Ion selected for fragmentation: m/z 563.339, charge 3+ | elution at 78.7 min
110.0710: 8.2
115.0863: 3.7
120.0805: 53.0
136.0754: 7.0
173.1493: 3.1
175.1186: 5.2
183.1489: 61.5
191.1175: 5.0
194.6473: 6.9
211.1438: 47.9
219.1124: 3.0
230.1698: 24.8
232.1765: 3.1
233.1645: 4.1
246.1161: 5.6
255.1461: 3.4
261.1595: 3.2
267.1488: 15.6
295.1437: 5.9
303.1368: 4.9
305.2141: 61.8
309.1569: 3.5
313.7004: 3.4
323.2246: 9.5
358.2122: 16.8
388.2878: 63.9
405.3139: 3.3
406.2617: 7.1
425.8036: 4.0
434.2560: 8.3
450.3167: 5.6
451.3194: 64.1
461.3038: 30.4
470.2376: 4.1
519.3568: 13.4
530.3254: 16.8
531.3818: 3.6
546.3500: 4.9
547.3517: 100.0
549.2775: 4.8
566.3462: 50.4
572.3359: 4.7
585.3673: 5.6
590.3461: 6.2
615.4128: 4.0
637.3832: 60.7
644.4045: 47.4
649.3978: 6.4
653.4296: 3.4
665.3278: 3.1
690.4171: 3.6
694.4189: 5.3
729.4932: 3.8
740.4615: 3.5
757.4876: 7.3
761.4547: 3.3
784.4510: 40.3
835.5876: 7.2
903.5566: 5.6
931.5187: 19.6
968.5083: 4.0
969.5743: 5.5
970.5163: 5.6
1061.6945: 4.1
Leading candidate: NK[TMTpro]PLFFADK[TMTpro] - confident
Calculated mass: 1686.9954 Da
Share of listed intensity explained: 70%
Bond coverage: 7 of 8
From protein: Annexin A6 (Anxa6, P14824)
Residues: 599-607
Taxon: Mus musculus
Measured neutral mass: 1686.995 Da
Order not fixed by the main ion series: N1-K2
Ions assigned: 120.0805 immonium F | 183.1489 internal-PL-CO | 191.1175 internal-FA-CO | 211.1438 internal-PL | 219.1124 internal-FA | 233.1645 internal-LF-CO | 261.1595 internal-LF | 267.1488 internal-FF-CO | 295.1437 internal-FF | 305.2141 cleaved tag | 313.7004 b3-H2O++ | 358.2122 internal-PLF | 451.3194 y1+ | 519.3568 a2+ | 530.3254 b2-NH3+ | 547.3517 b2+ | 566.3462 y2+ | 637.3832 y3+ | 644.4045 b3+ | 729.4932 a4+ | 740.4615 b4-NH3+ | 757.4876 b4+ | 784.4510 y4+ | 931.5187 y5+

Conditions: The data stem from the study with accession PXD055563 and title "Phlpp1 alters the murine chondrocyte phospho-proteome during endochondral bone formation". The specimen is from Mus musculus. Sample details: material: chondrocytes; extract: total protein (unenriched); fraction: 01. Digested with trypsin. The instrument in this experiment was Orbitrap Fusion Lumos.